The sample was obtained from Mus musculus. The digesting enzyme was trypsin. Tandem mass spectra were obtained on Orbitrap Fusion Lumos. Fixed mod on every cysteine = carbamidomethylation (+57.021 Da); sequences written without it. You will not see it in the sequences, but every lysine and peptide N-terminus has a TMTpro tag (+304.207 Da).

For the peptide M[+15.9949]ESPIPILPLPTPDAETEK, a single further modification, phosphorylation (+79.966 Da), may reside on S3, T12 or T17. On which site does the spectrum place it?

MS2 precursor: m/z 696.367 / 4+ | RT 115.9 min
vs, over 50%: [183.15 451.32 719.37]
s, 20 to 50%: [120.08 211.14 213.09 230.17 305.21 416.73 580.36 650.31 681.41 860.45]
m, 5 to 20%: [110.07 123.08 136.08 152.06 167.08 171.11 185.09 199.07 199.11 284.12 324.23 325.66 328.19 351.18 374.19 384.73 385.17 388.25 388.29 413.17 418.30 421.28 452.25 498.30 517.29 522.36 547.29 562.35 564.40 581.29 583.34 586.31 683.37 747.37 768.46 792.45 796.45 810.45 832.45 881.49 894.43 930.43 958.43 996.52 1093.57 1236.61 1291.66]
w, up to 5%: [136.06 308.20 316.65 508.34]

The answer is S3, corresponding to M[+15.9949]ES[+79.9663]PIPILPLPTPDAETEK. Supporting ion data: b5+ at 958.43 and y9+ at 1291.66. Fit: S3, not T12. The signal assigned to y3+ at 681.41, y4+ at 810.45 and b5+ at 958.43 is compatible with S3 and not with T17.

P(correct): 0.99
Peak labels: internal PDA = 284.12, whole tag = 305.21, internal PIP = 308.20, internal IPI = 324.23, internal TPDA = 385.17, internal PDAE = 413.17, internal PIPI = 421.28, y1+ = 451.32, b1+ = 452.25, b2-CH4SO+ = 517.29, y7++ = 547.29, y2-H2O+ = 562.35, y2+ = 580.36, b2+ = 581.29, b3-H3PO4+ = 650.31, y3+ = 681.41, b4-H3PO4+ = 747.37, y4-H2O+ = 792.45, y4+ = 810.45, b5-H3PO4+ = 860.45, y5+ = 881.49, b5-CH4SO+ = 894.43, a5+ = 930.43, b5+ = 958.43, y6+ = 996.52, y7+ = 1093.57, y9+ = 1291.66